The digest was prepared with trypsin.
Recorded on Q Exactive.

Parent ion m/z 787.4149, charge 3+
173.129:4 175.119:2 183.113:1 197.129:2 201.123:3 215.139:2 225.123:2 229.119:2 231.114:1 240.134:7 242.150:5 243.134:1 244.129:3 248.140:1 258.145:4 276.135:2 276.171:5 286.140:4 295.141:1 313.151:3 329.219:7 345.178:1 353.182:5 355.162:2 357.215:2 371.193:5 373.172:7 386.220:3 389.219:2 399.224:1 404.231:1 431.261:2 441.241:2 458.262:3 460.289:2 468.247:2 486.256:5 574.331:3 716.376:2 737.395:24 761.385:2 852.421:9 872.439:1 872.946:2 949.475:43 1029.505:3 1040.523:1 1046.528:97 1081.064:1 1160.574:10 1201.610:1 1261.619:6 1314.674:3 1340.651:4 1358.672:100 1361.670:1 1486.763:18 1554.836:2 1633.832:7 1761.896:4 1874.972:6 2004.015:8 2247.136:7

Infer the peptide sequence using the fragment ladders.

With a charge of 3+, the precursor at m/z 787.4149 amounts to 2359.223 Da as a neutral molecule.

For the y series, read from the C-terminus and start from water plus a proton (19.018):
y1 175.119: +156.101 = R
y 460.289: +285.170 = a gap (residues unknown)
y 574.331: +114.042 = N
y 737.395: +163.064 = Y
y 852.421: +115.026 = D
y 949.475: +97.054 = P
y 1046.528: +97.053 = P
y 1160.574: +114.046 = N
y 1261.619: +101.045 = T
y 1358.672: +97.053 = P
y 1486.763: +128.091 = K
y 1633.832: +147.069 = F
y 1761.896: +128.064 = Q
y 1874.972: +113.076 = L/I
y 2004.015: +129.043 = E
y 2247.136: +243.121 = a mass that would fit D + K, or R + S
Beyond the last y ion, up to the whole peptide (MH+): 113.09 = L/I

b fragments, read from the N-terminus, starting with one proton (1.007):
b2 201.123: +200.116 = a mass that would fit L/I + S, or T + V
b3 258.145: +57.022 = G
b4 357.215: +99.070 = V
b5 486.256: +129.041 = E

Joining the ladders at b 201.123 and y 2247.136: 87.02 = S

That gives LSGVELQFKPTNPPDYN[gap 285.170]R; these steps do not settle the rest. L = Leu or Ile.

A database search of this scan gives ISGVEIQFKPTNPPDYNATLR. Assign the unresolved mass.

Gap 285.170 -> ATL (285.169)
The peptide's calculated mass is 2359.217 Da.

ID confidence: 99%
Peak assignments: 175.119: y1, 460.289: y4, 574.331: y5, 737.395: y6, 852.421: y7, 949.475: y8, 1046.528: y9, 1160.574: y10, 1261.619: y11, 1358.672: y12, 1486.763: y13, 1633.832: y14, 1761.896: y15, 1874.972: y16, 2004.015: y17, 2247.136: y20, 201.123: b2, 258.145: b3, 357.215: b4, 486.256: b5, 1029.505: y9-NH3, 1340.651: y12-H2O, 872.439: y15-H2O²⁺, 183.113: b2-H2O, 240.134: b3-H2O, 468.247: b5-H2O, 173.129: a2, 329.219: a4, 458.262: a5, 197.129: int(TL-H2O), 215.139: int(TL), 225.123: int(EI-H2O), 229.119: int(VE), 242.150: int(IQ), 243.134: int(EI), 244.129: int(SGV), 248.140: int(QF-CO), 276.135: int(QF), 276.171: int(FK), 286.140: int(GVE), 295.141: int(PTN-H2O), 313.151: int(PTN), 353.182: int(EIQ-H2O), 371.193: int(EIQ), 373.172: int(SGVE), 389.219: int(IQF), 399.224: int(GVEI), 404.231: int(QFK), 872.946: y15-H2O²⁺ M+1